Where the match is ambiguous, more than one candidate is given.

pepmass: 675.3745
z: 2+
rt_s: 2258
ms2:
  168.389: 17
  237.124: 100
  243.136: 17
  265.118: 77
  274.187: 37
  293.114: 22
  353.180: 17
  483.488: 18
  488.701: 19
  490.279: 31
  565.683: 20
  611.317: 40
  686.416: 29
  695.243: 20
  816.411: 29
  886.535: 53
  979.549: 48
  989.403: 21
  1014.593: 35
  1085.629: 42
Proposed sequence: TYAQSLTNKPVK
Certainty: fairly confident, 90%
Next best: n/a
Elemental formula: C60H100N16O19
Calculated mass: 1348.7351 Da
Intensity explained: 49%
Cleavages seen: 4 of 11
Protein match: 5-methyltetrahydropteroyltriglutamate--homocysteine methyltransferase (metE, O67606)
Protein positions: 541-552
Order not fixed by the main ion series: T1-Y2, S5-L6, T7-K12
Interpreted peaks:
a2 237.124
b2 265.118
y6 686.416
y8 886.535
y9 1014.593
y10 1085.629

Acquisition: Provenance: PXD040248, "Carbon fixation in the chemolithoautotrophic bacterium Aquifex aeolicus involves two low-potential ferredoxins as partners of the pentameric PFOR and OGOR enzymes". The sample was taken from Aquifex aeolicus. The sample: strain: VF5; material: cells; medium: SME mineral medium with thiosulfate under H2/CO2; time: late exponential phase; extract: total protein extract (5% SDS), S-Trap digestion. Digested with trypsin. Measured on Q Exactive (HCD).